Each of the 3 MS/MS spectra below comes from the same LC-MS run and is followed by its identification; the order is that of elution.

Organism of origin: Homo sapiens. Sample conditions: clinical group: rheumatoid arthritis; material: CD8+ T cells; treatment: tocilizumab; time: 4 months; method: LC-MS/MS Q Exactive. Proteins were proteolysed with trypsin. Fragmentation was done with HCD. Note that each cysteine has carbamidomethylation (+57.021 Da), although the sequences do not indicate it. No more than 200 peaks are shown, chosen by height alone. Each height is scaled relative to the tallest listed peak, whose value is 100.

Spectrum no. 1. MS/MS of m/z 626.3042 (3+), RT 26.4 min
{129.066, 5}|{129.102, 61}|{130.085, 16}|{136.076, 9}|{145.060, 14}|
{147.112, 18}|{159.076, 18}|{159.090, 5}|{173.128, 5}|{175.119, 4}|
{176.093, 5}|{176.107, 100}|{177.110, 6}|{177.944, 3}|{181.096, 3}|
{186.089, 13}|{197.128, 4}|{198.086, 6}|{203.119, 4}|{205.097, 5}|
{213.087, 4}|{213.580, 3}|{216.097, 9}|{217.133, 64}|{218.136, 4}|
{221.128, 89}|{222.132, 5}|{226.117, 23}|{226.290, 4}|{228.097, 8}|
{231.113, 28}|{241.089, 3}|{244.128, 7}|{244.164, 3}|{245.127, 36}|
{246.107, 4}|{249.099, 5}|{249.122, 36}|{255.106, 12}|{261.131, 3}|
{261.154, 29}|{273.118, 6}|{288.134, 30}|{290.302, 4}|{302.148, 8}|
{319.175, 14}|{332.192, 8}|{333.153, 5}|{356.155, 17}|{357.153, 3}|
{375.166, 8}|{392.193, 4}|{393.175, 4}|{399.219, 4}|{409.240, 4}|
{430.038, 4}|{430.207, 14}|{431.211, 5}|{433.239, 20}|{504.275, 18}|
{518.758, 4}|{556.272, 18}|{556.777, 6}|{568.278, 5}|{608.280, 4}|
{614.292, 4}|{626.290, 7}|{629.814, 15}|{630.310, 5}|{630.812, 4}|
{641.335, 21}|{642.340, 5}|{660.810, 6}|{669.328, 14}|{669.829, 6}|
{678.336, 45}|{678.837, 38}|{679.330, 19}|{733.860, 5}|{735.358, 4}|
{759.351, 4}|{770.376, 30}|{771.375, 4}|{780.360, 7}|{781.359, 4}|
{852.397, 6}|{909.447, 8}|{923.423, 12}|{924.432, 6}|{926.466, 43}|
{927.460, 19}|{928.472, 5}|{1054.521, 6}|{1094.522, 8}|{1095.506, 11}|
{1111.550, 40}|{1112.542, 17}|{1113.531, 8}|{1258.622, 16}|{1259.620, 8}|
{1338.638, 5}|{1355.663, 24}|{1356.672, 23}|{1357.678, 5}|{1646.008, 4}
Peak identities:
147.112 → y(1)
261.154 → y(2)
332.192 → y(3)
433.239 → y(4)
504.275 → y(5)
641.335 → y(6)
770.376 → y(7)
926.466 → y(9)
1054.521 → y(10)
1111.550 → y(11)
556.272 → y(11)²⁺
1258.622 → y(12)
629.814 → y(12)²⁺
1355.663 → y(13)
678.336 → y(13)²⁺
249.122 → b(2)
393.175 → b(4)
129.102 → y(1)-H2O
130.085 → y(1)-NH3
244.128 → y(2)-NH3
909.447 → y(9)-NH3
518.758 → y(10)-H2O²⁺
1094.522 → y(11)-NH3
1338.638 → y(13)-NH3
669.328 → y(13)-H2O²⁺
231.113 → b(2)-H2O
288.134 → b(3)-H2O
375.166 → b(4)-H2O
221.128 → a(2)
145.060 → int(GS)
159.076 → int(TG)
198.086 → int(SQ-H2O)
205.097 → int(FG)
216.097 → int(SQ)
217.133 → int(PF-CO)
226.117 → int(QP)
228.097 → int(TGS-H2O)
245.127 → int(PF)
246.107 → int(TGS)
255.106 → int(GSQ-H2O)
273.118 → int(GSQ)
302.148 → int(PFG)
333.153 → int(FGQ)
430.207 → int(QPFG)
218.136 → int(PF-CO) isotope
222.132 → a(2) isotope
431.211 → int(QPFG) isotope
556.777 → y(11)²⁺ isotope
630.310 → y(12)²⁺ isotope
630.812 → y(12)²⁺ 2nd isotope
642.340 → y(6) isotope
669.829 → y(13)-H2O²⁺ isotope
678.837 → y(13)²⁺ isotope
771.375 → y(7) isotope
1259.620 → y(12) isotope
1356.672 → y(13) isotope
1357.678 → y(13) 2nd isotope
Peptide: FTGSQPFGQGVEHATANK selected as M+1
Conf.: strong
Share of listed intensity explained: 72%
Cleavages seen: 14 of 17
Neutral mass: 1875.891 Da (M+1 peak)

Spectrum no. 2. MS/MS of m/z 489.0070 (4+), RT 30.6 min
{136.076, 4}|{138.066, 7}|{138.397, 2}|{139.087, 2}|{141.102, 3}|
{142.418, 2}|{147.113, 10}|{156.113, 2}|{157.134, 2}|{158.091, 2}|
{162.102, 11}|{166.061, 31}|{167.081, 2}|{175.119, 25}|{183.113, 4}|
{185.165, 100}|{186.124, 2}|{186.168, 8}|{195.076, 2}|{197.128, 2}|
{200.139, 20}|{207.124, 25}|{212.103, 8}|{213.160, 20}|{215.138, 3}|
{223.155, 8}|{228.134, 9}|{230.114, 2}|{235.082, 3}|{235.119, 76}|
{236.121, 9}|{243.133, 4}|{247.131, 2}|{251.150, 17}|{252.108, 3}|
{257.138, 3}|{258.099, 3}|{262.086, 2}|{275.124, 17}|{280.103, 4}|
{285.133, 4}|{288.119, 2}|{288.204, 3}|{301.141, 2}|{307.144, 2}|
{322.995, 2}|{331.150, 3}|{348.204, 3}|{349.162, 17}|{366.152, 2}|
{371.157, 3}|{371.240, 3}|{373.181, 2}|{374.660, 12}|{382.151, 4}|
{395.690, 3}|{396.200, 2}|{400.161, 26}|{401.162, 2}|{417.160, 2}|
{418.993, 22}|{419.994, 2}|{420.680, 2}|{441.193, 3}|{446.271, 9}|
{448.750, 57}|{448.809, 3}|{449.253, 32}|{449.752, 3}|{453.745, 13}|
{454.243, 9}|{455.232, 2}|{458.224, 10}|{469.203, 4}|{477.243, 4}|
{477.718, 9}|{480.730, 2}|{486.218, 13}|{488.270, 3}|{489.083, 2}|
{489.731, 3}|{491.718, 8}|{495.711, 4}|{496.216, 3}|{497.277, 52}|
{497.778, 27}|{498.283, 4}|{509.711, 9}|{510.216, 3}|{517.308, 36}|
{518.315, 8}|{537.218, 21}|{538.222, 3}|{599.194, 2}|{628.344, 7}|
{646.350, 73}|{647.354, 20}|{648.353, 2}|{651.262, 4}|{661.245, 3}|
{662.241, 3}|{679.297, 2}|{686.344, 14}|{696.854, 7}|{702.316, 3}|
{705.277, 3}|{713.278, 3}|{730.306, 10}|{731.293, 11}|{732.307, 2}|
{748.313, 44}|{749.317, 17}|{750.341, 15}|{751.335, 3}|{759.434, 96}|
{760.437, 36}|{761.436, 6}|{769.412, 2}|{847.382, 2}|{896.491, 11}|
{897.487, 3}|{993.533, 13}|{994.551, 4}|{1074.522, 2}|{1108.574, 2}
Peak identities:
175.119 → y(1)
288.204 → y(2)
446.271 → y(4)
517.308 → y(5)
646.350 → y(6)
759.434 → y(7)
896.491 → y(8)
448.750 → y(8)²⁺
497.277 → y(9)²⁺
1108.574 → y(10)
696.854 → y(12)²⁺
213.160 → b(2)
158.091 → y(1)-NH3
628.344 → y(6)-H2O
185.165 → a(2)
197.128 → int(VP)
207.124 → int(PH-CO)
212.103 → int(PN)
215.138 → int(LE-CO)
223.155 → int(HL-CO)
230.114 → int(ASA)
235.119 → int(PH)
243.133 → int(LE)
247.131 → int(HH-CO)
251.150 → int(HL)
252.108 → int(NH)
257.138 → int(HF-CO)
275.124 → int(HH)
285.133 → int(HF)
288.119 → int(EAS)
348.204 → int(PHL)
349.162 → int(PNH)
400.161 → int(HFD)
477.243 → int(PHLE)
486.218 → int(PNHH)
537.218 → int(HHFD)
748.313 → int(PNHHFD)
186.168 → a(2) isotope
236.121 → int(PH) isotope
401.162 → int(HFD) isotope
449.253 → y(8)²⁺ isotope
449.752 → y(8)²⁺ 2nd isotope
497.778 → y(9)²⁺ isotope
498.283 → y(9)²⁺ 2nd isotope
518.315 → y(5) isotope
538.222 → int(HHFD) isotope
647.354 → y(6) isotope
648.353 → y(6) 2nd isotope
749.317 → int(PNHHFD) isotope
760.437 → y(7) isotope
761.436 → y(7) 2nd isotope
897.487 → y(8) isotope
Peptide: LVPNHHFDPHLEASALR
Conf.: very strong
Share of listed intensity explained: 72%
Cleavages seen: 11 of 16
Neutral mass: 1951.999 Da

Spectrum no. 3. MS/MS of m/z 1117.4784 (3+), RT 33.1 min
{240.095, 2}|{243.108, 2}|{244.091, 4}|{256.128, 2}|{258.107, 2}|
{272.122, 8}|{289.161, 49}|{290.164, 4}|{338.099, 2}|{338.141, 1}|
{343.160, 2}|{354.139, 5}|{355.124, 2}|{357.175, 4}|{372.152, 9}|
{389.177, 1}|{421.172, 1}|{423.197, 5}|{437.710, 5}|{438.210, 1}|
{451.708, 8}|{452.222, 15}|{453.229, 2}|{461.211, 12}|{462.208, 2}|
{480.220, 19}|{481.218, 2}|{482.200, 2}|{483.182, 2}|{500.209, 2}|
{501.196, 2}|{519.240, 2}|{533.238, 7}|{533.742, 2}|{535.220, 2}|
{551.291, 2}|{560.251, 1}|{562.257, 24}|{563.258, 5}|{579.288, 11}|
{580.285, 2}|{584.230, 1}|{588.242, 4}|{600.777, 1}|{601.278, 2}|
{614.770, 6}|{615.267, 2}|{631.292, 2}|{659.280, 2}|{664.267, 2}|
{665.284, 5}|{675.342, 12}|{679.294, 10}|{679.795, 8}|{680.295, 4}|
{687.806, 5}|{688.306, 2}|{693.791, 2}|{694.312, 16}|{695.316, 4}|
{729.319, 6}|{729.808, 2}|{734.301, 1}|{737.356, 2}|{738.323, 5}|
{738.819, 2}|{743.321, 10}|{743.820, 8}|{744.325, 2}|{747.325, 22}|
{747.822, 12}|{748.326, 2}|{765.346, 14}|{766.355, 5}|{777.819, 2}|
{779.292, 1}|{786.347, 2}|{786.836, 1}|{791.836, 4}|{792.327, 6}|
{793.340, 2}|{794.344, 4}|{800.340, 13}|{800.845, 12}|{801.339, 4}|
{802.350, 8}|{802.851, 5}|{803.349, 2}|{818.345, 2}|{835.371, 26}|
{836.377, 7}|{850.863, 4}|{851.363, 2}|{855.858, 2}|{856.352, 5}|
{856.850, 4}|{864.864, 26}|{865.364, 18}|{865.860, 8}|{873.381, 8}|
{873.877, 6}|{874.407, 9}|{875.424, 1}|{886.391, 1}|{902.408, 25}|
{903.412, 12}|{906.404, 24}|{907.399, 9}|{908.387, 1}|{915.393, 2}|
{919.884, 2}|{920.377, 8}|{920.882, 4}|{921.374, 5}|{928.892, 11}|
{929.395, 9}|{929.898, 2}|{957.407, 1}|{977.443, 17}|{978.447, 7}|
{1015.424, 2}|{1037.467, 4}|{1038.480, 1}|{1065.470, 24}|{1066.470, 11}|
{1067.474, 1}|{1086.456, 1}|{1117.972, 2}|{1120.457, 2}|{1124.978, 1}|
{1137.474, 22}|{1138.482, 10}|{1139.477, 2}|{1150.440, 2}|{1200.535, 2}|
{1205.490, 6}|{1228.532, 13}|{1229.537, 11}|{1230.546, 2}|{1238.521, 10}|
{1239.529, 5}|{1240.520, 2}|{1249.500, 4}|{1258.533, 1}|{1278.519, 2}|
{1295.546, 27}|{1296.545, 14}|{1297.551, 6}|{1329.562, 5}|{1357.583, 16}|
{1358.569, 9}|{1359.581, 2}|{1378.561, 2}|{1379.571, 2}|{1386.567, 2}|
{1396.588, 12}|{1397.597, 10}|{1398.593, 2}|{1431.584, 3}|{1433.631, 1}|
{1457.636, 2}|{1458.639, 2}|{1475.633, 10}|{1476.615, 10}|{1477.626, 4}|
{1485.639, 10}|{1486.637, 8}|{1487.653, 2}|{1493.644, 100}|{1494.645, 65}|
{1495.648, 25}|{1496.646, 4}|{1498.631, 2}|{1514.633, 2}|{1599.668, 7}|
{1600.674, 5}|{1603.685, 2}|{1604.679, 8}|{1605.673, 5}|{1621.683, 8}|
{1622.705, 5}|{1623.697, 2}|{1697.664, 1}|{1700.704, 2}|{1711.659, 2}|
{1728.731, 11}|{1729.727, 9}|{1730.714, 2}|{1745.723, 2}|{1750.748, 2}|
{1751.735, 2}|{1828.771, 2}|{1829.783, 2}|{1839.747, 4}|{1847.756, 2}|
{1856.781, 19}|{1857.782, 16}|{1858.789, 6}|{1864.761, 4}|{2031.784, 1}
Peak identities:
289.161 → y(2)
461.211 → y(4)
562.257 → y(5)
675.342 → y(6)
835.371 → y(7)
906.404 → y(8)
977.443 → y(9)
1137.474 → y(10)
1238.521 → y(11)
1295.546 → y(12)
1396.588 → y(13)
1493.644 → y(14)
747.325 → y(14)²⁺
1621.683 → y(15)
1750.748 → y(16)
272.122 → b(3)
343.160 → b(4)
480.220 → b(5)
579.288 → b(6)
694.312 → b(7)
765.346 → b(8)
902.408 → b(9)
451.708 → b(9)²⁺
1065.470 → b(10)
533.238 → b(10)²⁺
1228.532 → b(11)
614.770 → b(11)²⁺
1357.583 → b(12)
679.294 → b(12)²⁺
1485.639 → b(13)
743.321 → b(13)²⁺
1599.668 → b(14)
800.340 → b(14)²⁺
1728.731 → b(15)
864.864 → b(15)²⁺
1856.781 → b(16)
928.892 → b(16)²⁺
818.345 → y(7)-NH3
1120.457 → y(10)-NH3
1278.519 → y(12)-NH3
1475.633 → y(14)-H2O
1476.615 → y(14)-NH3
738.323 → y(14)-H2O²⁺
1603.685 → y(15)-H2O
1604.679 → y(15)-NH3
802.350 → y(15)-H2O²⁺
1847.756 → y(17)-NH3
462.208 → b(5)-H2O
791.836 → b(14)-NH3²⁺
855.858 → b(15)-H2O²⁺
856.352 → b(15)-NH3²⁺
1839.747 → b(16)-NH3
919.884 → b(16)-H2O²⁺
920.377 → b(16)-NH3²⁺
1249.500 → b(23)-NH3²⁺
452.222 → a(5)
551.291 → a(6)
737.356 → a(8)
1200.535 → a(11)
1457.636 → a(13)
240.095 → int(EQ-H2O)
243.108 → int(QN)
244.091 → int(NE)
256.128 → int(PTG)
258.107 → int(EQ)
354.139 → int(EQN-H2O)
357.175 → int(PTGT)
372.152 → int(EQN)
421.172 → int(YEQ)
423.197 → int(AHVD)
500.209 → int(QNEQ)
501.196 → int(EQNE)
584.230 → int(YYEQ)
588.242 → int(PTGTCA)
290.164 → y(2) isotope
453.229 → a(5) isotope
481.218 → b(5) isotope
533.742 → b(10)²⁺ isotope
563.258 → y(5) isotope
615.267 → b(11)²⁺ isotope
679.795 → b(12)²⁺ isotope
680.295 → b(12)²⁺ 2nd isotope
695.316 → b(7) isotope
738.819 → y(14)-H2O²⁺ isotope
743.820 → b(13)²⁺ isotope
744.325 → b(13)²⁺ 2nd isotope
747.822 → y(14)²⁺ isotope
748.326 → y(14)²⁺ 2nd isotope
766.355 → b(8) isotope
800.845 → b(14)²⁺ isotope
802.851 → y(15)-H2O²⁺ isotope
803.349 → y(15)-H2O²⁺ 2nd isotope
836.377 → y(7) isotope
856.850 → b(15)-NH3²⁺ isotope
865.364 → b(15)²⁺ isotope
865.860 → b(15)²⁺ 2nd isotope
903.412 → b(9) isotope
907.399 → y(8) isotope
920.882 → b(16)-NH3²⁺ isotope
929.395 → b(16)²⁺ isotope
929.898 → b(16)²⁺ 2nd isotope
978.447 → y(9) isotope
1066.470 → b(10) isotope
1067.474 → b(10) 2nd isotope
1138.482 → y(10) isotope
1139.477 → y(10) 2nd isotope
1229.537 → b(11) isotope
1230.546 → b(11) 2nd isotope
1239.529 → y(11) isotope
1296.545 → y(12) isotope
1297.551 → y(12) 2nd isotope
1397.597 → y(13) isotope
1398.593 → y(13) 2nd isotope
1458.639 → a(13) isotope
1477.626 → y(14)-NH3 isotope
1486.637 → b(13) isotope
1494.645 → y(14) isotope
1495.648 → y(14) 2nd isotope
1496.646 → y(14) 3rd isotope
1600.674 → b(14) isotope
1605.673 → y(15)-NH3 isotope
1729.727 → b(15) isotope
1857.782 → b(16) isotope
1858.789 → b(16) 2nd isotope
Peptide: AAEAHVDAHYYEQNEQPTGTCAACITGDNR selected as M+1
Conf.: strong
Share of listed intensity explained: 86%
Cleavages seen: 25 of 29
Neutral mass: 3349.413 Da (M+1 peak)